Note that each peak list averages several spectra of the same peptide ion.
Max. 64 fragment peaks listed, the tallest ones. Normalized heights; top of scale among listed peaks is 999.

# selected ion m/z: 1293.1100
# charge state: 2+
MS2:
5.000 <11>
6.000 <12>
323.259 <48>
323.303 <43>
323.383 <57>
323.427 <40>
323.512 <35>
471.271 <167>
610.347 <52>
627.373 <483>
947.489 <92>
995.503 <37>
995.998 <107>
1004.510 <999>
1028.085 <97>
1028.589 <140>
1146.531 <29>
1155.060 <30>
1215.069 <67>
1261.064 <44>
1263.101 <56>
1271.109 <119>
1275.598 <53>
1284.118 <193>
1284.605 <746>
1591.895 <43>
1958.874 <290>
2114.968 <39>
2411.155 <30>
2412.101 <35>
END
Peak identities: 471.271: y(4) | 627.373: y(5) +R | 947.489: y(16)++ | 1004.510: y(17)++ +N | 1146.531: b(10) | 1958.874: b(17) | 2114.968: b(18) +R | 610.347: y(5)-NH3 | 995.503: y(17)-H2O++ | 995.998: y(17)-NH3++ | 1284.118: parent-H2O++ | 1284.605: parent-NH3++
Putative peptide: YNANDNPTKQTAFSQYDRPQAR [fairly high]
PTMs: none
Monoisotopic mass: 2584.2055 Da

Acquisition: The sample derives from Escherichia coli. Fragmentation = HCD.